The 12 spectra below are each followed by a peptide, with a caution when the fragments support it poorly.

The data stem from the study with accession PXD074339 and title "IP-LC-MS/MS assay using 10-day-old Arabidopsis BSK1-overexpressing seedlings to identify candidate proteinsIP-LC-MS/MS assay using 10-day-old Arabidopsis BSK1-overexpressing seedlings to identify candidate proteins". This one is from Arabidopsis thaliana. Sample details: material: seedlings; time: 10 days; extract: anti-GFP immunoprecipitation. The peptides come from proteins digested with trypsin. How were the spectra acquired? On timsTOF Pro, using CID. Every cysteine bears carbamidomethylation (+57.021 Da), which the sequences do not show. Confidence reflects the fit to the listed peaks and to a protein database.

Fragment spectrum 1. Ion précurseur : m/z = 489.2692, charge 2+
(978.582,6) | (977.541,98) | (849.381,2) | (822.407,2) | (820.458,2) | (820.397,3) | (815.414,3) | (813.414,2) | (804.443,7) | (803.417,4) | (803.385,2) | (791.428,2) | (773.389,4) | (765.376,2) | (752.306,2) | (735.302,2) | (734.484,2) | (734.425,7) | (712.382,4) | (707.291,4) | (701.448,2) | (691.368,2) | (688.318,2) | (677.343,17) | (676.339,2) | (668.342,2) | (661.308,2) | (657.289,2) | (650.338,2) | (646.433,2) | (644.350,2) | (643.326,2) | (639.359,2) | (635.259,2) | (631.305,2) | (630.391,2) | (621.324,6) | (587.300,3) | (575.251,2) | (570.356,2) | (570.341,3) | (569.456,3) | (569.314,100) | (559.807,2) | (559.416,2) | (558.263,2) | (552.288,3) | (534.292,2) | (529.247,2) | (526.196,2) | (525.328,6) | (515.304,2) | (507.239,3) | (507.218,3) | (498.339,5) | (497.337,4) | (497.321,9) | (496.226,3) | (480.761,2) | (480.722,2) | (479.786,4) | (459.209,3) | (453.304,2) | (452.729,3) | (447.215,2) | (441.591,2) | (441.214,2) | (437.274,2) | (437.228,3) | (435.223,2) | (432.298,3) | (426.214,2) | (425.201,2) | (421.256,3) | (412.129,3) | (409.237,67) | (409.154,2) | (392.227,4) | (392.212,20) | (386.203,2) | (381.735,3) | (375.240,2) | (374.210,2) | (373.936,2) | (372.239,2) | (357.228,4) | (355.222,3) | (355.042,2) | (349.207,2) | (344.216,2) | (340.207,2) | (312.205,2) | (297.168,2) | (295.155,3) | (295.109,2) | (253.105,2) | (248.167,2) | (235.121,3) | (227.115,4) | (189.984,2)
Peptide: SRIPDPHR - 0.70; alternatively other - 0.30
Neutral mass: 976.524 Da
Matched peaks: {"b2-NH3": 227.115, "y2-NH3": 295.155, "b3": 357.228, "y3-NH3": 392.212, "y3": 409.237, "precursor-NH3^2": 480.761, "y4-NH3": 507.239, "b5-NH3": 552.288, "b5": 569.314, "b7": 803.417}

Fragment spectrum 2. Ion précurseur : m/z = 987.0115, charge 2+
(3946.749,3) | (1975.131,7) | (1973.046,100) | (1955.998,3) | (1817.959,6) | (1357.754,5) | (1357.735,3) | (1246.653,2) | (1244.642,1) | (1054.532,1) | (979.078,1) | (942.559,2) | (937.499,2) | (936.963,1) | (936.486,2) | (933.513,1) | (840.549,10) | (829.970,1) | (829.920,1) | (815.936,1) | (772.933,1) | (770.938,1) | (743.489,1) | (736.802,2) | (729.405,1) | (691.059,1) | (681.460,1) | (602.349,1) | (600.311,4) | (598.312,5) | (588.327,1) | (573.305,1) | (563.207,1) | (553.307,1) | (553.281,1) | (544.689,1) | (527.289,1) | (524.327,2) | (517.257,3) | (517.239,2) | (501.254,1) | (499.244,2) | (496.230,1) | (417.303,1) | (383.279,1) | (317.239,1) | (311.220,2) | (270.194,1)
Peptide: VGCLSVLCEDPKQAVAVK - 0.60; alternatively other - 0.40
Neutral mass: 1972.008 Da
Matched peaks: {"b5-H2O": 499.244, "b5": 517.257, "b6-H2O": 598.312, "b7": 729.405, "y7": 743.489, "y8": 840.549, "y17^2": 937.499, "y11": 1244.642, "y12": 1357.735, "precursor": 1973.046}

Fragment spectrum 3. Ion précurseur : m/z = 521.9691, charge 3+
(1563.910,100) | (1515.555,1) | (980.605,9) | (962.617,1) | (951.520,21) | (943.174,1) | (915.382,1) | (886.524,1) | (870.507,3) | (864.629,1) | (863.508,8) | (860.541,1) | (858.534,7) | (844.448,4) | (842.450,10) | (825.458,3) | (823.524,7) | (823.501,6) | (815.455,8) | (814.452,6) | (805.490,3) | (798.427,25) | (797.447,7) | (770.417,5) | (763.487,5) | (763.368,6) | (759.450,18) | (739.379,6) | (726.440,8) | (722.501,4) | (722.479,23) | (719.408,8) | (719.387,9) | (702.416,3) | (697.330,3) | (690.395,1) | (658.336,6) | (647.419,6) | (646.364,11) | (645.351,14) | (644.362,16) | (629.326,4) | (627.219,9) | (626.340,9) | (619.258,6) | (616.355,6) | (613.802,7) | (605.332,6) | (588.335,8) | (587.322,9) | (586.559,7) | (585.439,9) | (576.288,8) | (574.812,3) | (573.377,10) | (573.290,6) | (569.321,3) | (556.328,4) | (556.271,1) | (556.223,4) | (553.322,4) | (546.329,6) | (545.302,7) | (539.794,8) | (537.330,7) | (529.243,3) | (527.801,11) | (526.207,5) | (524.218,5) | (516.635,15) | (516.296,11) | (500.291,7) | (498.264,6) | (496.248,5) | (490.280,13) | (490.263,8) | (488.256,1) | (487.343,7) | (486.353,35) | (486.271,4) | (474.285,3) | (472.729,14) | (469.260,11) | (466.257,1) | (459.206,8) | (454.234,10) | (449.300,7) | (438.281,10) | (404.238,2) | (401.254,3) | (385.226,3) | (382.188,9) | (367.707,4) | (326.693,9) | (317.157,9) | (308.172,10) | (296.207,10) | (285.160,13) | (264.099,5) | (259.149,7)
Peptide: RISETGPTHVLVVR - 0.90
Modifications: none; Theoretical neutral mass: 1562.8893 Da; Neutral mass: 1562.885 Da; Stretches of unproven order: R1-E4, G6-P7, L11-R14
Matched peaks: {"b5-H2O^2": 285.160, "b4": 486.271, "y4": 486.353, "b9^2": 490.263, "precursor-NH3^3": 516.296, "precursor-NH3^3 isotope": 516.635, "b10^2": 539.794, "b5-H2O": 569.321, "b5": 587.322, "b6-H2O": 626.340, "y6": 722.479, "a8": 814.452, "y7": 823.524, "b8": 842.450, "precursor": 1563.910}

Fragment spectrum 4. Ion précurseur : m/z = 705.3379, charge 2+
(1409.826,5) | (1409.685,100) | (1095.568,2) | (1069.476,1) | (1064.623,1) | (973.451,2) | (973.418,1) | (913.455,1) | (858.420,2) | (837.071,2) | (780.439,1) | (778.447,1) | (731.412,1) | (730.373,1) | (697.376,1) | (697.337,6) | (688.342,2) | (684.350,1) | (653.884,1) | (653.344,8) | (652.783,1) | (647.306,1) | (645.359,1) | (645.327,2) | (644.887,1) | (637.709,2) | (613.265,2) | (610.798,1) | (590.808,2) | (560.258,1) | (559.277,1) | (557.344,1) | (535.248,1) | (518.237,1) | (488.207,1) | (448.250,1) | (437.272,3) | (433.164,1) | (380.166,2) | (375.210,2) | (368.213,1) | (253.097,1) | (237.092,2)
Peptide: RSEADAVEDYVR - 0.60; alternatively other - 0.40
Neutral mass: 1408.661 Da
Matched peaks: {"y4-NH3": 535.248, "b6-NH3": 613.265, "b9": 973.418}

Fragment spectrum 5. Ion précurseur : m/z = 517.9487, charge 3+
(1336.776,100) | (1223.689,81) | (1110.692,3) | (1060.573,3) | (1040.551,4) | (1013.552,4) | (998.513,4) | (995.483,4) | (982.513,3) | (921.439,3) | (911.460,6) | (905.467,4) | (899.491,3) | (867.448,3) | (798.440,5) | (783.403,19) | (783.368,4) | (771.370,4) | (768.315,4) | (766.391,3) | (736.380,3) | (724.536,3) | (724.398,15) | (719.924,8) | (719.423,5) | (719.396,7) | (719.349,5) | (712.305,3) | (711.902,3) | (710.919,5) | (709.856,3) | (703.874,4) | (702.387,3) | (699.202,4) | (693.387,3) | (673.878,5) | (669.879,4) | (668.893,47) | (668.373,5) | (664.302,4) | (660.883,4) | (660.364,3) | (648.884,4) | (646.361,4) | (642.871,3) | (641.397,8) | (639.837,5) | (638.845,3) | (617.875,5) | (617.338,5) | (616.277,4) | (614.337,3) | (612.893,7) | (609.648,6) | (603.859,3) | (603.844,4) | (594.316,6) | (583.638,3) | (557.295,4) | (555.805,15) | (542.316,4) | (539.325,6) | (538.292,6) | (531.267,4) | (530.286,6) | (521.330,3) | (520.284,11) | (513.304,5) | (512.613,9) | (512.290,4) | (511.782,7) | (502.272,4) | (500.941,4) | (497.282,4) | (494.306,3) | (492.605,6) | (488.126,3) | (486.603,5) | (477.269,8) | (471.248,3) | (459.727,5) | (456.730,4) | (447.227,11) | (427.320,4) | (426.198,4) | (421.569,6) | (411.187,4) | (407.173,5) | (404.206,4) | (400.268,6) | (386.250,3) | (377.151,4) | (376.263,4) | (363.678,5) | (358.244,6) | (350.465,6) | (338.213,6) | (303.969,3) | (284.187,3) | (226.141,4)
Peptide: NTLLAKQDEYTKK - 0.90
Modifications: none; Theoretical neutral mass: 1550.8304 Da; Neutral mass: 1550.824 Da; Stretches of unproven order: T11-K13
Matched peaks: {"y3-H2O": 358.244, "y3": 376.263, "y7-H2O^2": 447.227, "precursor-NH3^3": 512.290, "b5": 513.304, "y8^2": 520.284, "y4": 539.325, "y9^2": 555.805, "b6": 641.397, "y11-NH3^2": 660.364, "y5": 668.373, "y11^2": 668.893, "y12^2": 719.396, "y6": 783.403, "b8-NH3": 867.448, "y7": 911.460, "b9": 1013.552, "y10": 1223.689, "y11": 1336.776}

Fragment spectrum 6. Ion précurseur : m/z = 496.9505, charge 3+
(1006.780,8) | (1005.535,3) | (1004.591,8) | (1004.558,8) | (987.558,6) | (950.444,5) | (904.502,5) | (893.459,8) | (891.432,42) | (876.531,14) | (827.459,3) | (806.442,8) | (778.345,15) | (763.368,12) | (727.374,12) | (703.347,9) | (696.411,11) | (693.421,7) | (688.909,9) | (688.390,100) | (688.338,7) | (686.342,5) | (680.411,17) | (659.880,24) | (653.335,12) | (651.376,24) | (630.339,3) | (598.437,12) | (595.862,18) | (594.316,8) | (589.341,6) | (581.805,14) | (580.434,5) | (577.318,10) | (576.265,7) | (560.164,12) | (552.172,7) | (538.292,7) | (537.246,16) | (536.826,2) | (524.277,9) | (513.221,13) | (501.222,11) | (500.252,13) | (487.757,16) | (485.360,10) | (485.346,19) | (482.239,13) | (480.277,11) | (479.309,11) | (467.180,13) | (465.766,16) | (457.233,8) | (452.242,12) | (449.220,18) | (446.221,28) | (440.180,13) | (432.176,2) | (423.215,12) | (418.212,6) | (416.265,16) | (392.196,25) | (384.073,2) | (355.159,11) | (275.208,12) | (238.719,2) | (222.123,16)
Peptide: LGEGKQYDLPIKK - 0.99
Modifications: none; Theoretical neutral mass: 1487.8348 Da; Neutral mass: 1487.830 Da; Stretches of unproven order: E3-K5, Y7-D8, P10-I11
Matched peaks: {"y2": 275.208, "b8^2": 446.221, "y4": 485.346, "y5": 598.437, "y11^2": 659.880, "y12^2": 688.390, "y7": 876.531, "b8": 891.432, "y8-NH3": 987.558, "y8": 1004.591}

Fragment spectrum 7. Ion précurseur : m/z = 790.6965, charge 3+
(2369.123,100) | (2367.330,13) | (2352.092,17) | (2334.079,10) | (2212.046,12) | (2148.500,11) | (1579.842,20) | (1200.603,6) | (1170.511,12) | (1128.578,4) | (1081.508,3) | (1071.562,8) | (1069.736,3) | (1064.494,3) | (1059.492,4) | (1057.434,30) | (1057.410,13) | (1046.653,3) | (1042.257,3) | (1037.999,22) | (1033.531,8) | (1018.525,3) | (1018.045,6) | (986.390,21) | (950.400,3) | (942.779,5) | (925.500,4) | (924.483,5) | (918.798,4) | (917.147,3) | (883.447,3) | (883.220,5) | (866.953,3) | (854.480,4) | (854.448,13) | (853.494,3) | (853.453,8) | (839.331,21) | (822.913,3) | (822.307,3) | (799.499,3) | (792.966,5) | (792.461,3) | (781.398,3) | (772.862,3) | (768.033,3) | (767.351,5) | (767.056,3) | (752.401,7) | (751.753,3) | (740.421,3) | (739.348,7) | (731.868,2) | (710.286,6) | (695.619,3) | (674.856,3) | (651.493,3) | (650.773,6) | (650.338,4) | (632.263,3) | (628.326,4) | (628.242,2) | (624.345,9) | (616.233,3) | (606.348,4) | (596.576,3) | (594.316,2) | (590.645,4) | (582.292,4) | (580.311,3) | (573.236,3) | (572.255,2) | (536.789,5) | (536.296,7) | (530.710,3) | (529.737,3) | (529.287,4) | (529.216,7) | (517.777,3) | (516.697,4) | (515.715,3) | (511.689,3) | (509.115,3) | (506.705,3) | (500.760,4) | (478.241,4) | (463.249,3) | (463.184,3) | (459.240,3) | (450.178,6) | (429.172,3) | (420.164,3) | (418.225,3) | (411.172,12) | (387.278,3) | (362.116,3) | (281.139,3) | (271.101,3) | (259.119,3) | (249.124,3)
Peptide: ASHDESTEEAIEFATQYGKEK - 0.90
Modifications: none; Theoretical neutral mass: 2369.0659 Da; Source protein: Pyruvate kinase (AXX17_At5g55530, A0A178UH02); Protein positions: 451-471; Taxon: Arabidopsis thaliana; Neutral mass: 2369.068 Da; Stretches of unproven order: A1-S2, E5-E8, Y17-K21
Matched peaks: {"b4": 411.172, "y7-H2O^2": 418.225, "b8-H2O^2": 420.164, "b8^2": 429.172, "b10^2": 529.216, "y5": 624.345, "b7-H2O": 710.286, "y6": 752.401, "b8-H2O": 839.331, "y7": 853.453, "y8": 924.483, "b9": 986.390, "y18^2": 1037.999, "b10": 1057.410, "y9": 1071.562, "b11": 1170.511, "y10": 1200.603, "y19": 2212.046}

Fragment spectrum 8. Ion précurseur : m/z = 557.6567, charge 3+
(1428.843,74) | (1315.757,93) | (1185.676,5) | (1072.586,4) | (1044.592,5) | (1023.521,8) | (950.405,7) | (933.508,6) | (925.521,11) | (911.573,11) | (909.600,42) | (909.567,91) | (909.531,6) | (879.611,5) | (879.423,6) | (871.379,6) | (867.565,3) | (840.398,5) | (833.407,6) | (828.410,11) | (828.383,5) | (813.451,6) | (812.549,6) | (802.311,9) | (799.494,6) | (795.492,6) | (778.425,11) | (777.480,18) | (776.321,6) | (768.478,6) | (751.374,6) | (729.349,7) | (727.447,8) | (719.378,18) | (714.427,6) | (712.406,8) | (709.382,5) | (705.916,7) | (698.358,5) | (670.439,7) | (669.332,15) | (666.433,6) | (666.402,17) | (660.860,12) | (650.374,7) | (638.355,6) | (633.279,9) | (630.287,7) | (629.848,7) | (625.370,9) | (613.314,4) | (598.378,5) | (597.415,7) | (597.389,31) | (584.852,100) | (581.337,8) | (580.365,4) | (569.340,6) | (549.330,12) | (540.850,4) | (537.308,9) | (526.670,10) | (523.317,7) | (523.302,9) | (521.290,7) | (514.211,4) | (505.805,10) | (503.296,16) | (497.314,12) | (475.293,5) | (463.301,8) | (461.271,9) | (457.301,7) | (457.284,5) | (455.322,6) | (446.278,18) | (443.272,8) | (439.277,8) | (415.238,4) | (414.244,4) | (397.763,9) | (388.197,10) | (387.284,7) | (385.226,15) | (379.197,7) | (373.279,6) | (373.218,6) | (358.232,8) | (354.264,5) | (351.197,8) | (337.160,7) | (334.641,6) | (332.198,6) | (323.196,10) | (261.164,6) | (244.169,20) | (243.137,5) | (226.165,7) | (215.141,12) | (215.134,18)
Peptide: ELLFASTPSKPQKPK - 0.99
Modifications: none; Theoretical neutral mass: 1669.9403 Da; Neutral mass: 1669.948 Da; Stretches of unproven order: E1-L2, P8-K10, P11-K13, P14-K15
Matched peaks: {"a2": 215.141, "b2": 243.137, "y2": 244.169, "internal-TPSK": 414.244, "y8-H2O^2": 446.278, "b4": 503.296, "y9^2": 505.805, "y10^2": 549.330, "y5-NH3": 580.365, "y11^2": 584.852, "y5": 597.389, "internal-PSKPQK": 666.402, "y13-H2O^2": 705.916, "y7-NH3": 795.492, "y8": 909.567, "y12": 1315.757, "y13": 1428.843}

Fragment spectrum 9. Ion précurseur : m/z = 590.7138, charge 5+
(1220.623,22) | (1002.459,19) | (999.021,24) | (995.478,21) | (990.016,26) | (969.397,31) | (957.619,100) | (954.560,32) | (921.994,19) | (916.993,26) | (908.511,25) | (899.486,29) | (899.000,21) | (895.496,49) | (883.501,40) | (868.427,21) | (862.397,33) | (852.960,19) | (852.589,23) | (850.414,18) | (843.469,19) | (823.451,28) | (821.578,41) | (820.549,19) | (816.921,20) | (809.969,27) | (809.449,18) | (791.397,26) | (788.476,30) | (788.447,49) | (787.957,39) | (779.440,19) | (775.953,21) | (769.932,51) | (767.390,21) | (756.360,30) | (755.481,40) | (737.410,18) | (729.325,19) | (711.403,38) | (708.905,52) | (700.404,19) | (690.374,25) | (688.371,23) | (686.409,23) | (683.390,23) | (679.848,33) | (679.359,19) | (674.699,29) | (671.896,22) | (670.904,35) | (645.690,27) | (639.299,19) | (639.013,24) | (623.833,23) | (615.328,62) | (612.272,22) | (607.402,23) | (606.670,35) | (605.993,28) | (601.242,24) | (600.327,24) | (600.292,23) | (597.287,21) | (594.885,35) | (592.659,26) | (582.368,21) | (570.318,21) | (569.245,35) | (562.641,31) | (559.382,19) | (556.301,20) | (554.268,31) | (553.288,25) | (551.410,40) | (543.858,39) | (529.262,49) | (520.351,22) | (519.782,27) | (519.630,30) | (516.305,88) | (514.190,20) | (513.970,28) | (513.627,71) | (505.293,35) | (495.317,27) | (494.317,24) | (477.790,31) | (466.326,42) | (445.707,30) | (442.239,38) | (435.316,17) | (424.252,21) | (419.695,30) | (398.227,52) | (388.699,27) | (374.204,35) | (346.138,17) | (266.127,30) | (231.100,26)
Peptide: RPLVLQLHKTDDGTEEYAEFLHLPK - 0.90
Modifications: none; Theoretical neutral mass: 2948.5396 Da; Neutral mass: 2948.533 Da; Stretches of unproven order: R1-P2, L3-V4, L5-L7, K9-D12, E19-F20, H22-K25
Matched peaks: {"b4": 466.326, "y4": 494.317, "y5": 607.402, "y10-NH3^2": 615.328, "y10^2": 623.833, "y11-H2O^2": 679.359, "y11-NH3^2": 679.848, "b12-NH3^2": 700.404, "b12^2": 708.905, "b13^2": 737.410, "y13^2": 767.390, "b14-NH3^2": 779.440, "b14^2": 787.957, "b7": 820.549, "b15-H2O^2": 843.469, "y7": 883.501, "y23^3": 899.486, "b16^2": 916.993, "y8": 954.560, "b8": 957.619, "b17-NH3^2": 990.016}

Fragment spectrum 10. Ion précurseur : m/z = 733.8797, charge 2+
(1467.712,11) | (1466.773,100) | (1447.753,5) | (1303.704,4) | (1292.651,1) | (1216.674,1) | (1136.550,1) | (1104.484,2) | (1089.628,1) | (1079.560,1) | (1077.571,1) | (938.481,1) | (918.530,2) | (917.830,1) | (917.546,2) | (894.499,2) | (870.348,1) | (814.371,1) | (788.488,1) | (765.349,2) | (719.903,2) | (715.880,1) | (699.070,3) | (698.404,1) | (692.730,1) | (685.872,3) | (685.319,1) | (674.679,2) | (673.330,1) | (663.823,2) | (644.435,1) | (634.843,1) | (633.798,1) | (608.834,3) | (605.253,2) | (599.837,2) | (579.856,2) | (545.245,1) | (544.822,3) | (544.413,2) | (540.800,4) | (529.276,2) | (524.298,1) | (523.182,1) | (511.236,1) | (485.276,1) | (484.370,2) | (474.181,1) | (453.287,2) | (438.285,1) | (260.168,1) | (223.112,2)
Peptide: YSEGLEEDKKIR - 0.90
Modifications: none; Theoretical neutral mass: 1465.7413 Da; Source protein: Small ribosomal subunit protein uS3c (rps3, P56798); Protein positions: 29-40; Taxon: Arabidopsis thaliana; Neutral mass: 1465.745 Da; Stretches of unproven order: E3-I11
Matched peaks: {"a2": 223.112, "y10-H2O^2": 599.837, "y10^2": 608.834, "y10": 1216.674, "b11": 1292.651, "y11": 1303.704}

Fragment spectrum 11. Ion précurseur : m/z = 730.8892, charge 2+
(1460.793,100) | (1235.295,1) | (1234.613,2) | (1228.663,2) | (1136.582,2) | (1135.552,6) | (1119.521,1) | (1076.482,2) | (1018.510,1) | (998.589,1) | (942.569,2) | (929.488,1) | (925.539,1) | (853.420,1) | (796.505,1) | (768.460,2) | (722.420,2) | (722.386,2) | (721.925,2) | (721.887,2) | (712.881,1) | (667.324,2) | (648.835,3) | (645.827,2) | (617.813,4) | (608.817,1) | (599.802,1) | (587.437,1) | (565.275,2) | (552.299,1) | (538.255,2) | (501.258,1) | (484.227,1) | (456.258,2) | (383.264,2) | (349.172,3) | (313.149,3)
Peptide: LIVGGGRAAETSDSK - 0.90
Modifications: none; Theoretical neutral mass: 1459.7631 Da; Neutral mass: 1459.764 Da; Stretches of unproven order: G5-S12, D13-K15
Matched peaks: {"y3": 349.172, "b4": 383.264, "y13-H2O^2": 608.817, "y13^2": 617.813, "b14-H2O^2": 648.835, "precursor-H2O^2": 721.887, "precursor-NH3^2": 722.386, "y12": 1135.552, "y13": 1234.613, "precursor": 1460.793}

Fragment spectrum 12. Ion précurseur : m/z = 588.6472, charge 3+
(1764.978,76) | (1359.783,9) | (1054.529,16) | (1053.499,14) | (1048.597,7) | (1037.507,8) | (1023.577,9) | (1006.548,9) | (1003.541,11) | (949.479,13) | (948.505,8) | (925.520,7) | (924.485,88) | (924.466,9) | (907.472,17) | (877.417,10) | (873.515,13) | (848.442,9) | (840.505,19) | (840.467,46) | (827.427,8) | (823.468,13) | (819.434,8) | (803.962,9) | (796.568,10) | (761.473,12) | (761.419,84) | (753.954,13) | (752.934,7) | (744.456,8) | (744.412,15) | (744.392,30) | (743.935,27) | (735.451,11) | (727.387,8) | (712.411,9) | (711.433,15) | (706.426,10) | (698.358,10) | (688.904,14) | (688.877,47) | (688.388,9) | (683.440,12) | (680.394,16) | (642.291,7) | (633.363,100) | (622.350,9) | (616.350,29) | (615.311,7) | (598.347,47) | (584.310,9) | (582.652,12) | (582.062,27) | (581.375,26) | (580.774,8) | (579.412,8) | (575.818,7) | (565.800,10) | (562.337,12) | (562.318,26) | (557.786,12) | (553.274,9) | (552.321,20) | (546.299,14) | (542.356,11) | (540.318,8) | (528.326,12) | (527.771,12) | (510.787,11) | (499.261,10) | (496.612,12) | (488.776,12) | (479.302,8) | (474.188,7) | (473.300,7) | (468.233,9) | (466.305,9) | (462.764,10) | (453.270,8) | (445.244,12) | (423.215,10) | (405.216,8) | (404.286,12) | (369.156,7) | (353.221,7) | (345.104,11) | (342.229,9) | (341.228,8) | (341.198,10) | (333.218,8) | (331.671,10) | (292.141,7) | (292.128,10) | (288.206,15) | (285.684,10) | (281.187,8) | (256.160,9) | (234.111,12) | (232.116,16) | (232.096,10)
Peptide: CVKPLLEYQACVKR - 0.99
Modifications: only the fixed ones; Theoretical neutral mass: 1762.9222 Da; Neutral mass: 1762.920 Da; Stretches of unproven order: C1-V2, P4-L5, C11-R14
Matched peaks: {"a2": 232.116, "b4-NH3": 468.233, "b9-NH3^2": 557.786, "y4": 562.318, "precursor-H2O^3": 582.652, "b5": 598.347, "y5": 633.363, "y11^2": 688.877, "b6": 711.433, "y12-H2O^2": 743.935, "y6-NH3": 744.392, "y12-NH3^2": 744.412, "y12^2": 752.934, "y6": 761.419, "b7": 840.467, "y7-NH3": 907.472, "y7": 924.466, "b8": 1003.541}